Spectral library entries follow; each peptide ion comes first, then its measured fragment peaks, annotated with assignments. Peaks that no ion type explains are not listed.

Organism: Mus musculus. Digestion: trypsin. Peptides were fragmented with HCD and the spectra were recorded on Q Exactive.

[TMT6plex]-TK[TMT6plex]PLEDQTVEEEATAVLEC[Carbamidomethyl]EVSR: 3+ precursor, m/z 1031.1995
102.055   4 (imm E)
175.119   11 (y1)
183.149   5 (int PL-CO)
201.123   4 (int TV)
211.144   4 (int PL)
230.170   64 (cleaved tag)
241.082   8 (int EE-H2O)
259.092   4 (int EE)
262.151   6 (y2)
290.081   4 (int EC[Carbamidomethyl])
331.218   13 (b1)
344.741   12 (b2++)
361.219   8 (y3)
449.810   7 (b4++)
514.332   16 (b5++)
571.845   100 (b6++)
635.874   39 (b7++)
650.293   16 (y5)
660.480   5 (a2)
677.392   40 (b8-H2O++)
686.397   35 (b8++)
688.476   13 (b2)
726.926   9 (b9-H2O++)
735.932   13 (b9++)
779.335   9 (y6)
800.453   16 (b10++)
864.975   12 (b11++)
892.418   17 (y7)
929.498   10 (b12++)
991.484   14 (y8)
1006.530   4 (b14-H2O++)
1007.034   6 (b14-NH3++)
1062.523   13 (y9)
1142.684   8 (b6)
1163.573   13 (y10)
1234.609   9 (y11)
1363.649   5 (y12)
Match confidence: secure, 99%

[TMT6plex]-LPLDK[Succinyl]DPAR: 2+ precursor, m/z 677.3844
112.087   2 (imm R-NH3)
141.102   4 (int PA-CO)
157.108   1 (y1-H2O)
158.093   5 (y1-NH3)
169.097   6 (int PA)
175.119   41 (y1)
183.149   3 (int PL-CO)
211.144   2 (int PL)
229.129   3 (y2-NH3)
230.170   81 (cleaved tag)
246.156   1 (y2)
315.260   26 (a1)
325.199   6 (y3-H2O)
326.185   8 (y3-NH3)
343.209   100 (y3)
343.254   36 (b1)
344.145   2 (int DK[Succinyl])
440.308   2 (b2)
458.234   1 (y4)
459.174   2 (int DK[Succinyl]D)
525.397   1 (a3)
553.391   3 (b3)
668.418   14 (b4)
669.310   7 (int PLDK[Succinyl]D)
686.348   7 (y5)
801.374   1 (y6)
1011.548   7 (b6)
Match confidence: probable, 90%